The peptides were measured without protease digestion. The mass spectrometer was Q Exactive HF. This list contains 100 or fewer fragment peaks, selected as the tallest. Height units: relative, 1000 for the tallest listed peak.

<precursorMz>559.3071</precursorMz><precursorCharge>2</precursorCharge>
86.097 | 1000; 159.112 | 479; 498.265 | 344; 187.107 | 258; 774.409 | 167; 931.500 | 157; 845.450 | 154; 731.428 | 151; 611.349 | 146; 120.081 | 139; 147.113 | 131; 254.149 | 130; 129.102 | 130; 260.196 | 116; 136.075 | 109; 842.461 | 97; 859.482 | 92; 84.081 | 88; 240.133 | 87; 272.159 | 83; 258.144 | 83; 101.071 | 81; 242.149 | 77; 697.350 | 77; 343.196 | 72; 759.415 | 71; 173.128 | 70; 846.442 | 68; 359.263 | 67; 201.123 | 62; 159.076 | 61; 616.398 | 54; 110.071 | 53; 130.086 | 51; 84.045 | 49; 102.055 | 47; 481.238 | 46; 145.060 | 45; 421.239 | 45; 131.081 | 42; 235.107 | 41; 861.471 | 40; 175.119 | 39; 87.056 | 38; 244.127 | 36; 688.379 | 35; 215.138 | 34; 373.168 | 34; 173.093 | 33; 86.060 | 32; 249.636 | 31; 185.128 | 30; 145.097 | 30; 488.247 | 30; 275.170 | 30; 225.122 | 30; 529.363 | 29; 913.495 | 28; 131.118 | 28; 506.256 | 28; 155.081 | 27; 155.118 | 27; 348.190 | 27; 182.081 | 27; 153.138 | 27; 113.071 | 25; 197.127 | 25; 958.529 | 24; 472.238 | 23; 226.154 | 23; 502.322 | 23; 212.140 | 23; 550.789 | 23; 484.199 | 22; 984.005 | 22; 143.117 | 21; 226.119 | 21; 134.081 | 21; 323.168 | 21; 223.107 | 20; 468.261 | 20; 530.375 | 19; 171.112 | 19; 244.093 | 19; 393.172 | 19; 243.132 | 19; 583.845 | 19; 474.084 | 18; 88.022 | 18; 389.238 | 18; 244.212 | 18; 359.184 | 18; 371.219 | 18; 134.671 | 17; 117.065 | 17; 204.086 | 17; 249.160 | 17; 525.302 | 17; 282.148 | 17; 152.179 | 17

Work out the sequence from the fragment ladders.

With a charge of 2+, the precursor at m/z 559.3071 amounts to 1116.600 Da as a neutral molecule.

y ions: C-terminus first, starting mass water plus a proton (19.018):
y1 147.113: +128.095 = K
y2 260.196: +113.083 = L/I
y3 389.238: +129.042 = E
y4 502.322: +113.084 = L/I
y6 688.379: +186.057 = possibly A + D, or E + G
y7 759.415: +71.036 = A
y9 931.500: +172.085 = possibly A + T
Intact peptide (MH+) less the final y ion: 186.11 = possibly S + V

b ladder as read from the N-terminus, with a proton (1.007) as the base:
b2 187.107: +186.100 = possibly S + V
b3 258.144: +71.037 = A

Joining the ladders at b 258.144 and y 759.415: 101.06 = T

These singly charged ions give only part of the sequence: <186.100>ATA<186.057>LELK. Mass does not tell L from I, so L stands for either.

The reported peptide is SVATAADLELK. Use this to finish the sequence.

Gap 186.100 -> SV (186.100)
Gap 186.057 -> AD (186.064)
Total: 1116.603 Da calculated, 1116.600 Da from the precursor.

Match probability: 0.99
Annotation: y1 +K 147.113, y2 +L 260.196, y3 +E 389.238, y4 +L 502.322, y6 +AD 688.379, y7 +A 759.415, y9 +AT 931.500, b2 +SV 187.107, b3 +A 258.144, y1-H2O 129.102, y1-NH3 130.086, y8-H2O 842.461, y9-H2O 913.495, b3-H2O 240.133, a2 159.112, p-NH3^2 550.789, int ATA-H2O 226.119, int ATA 244.127, int VAT-H2O 254.149, int VAT 272.159, int VATA 343.196, imm E-H2O 84.045, imm K-NH3 84.081, imm L/I 86.097, imm E 102.055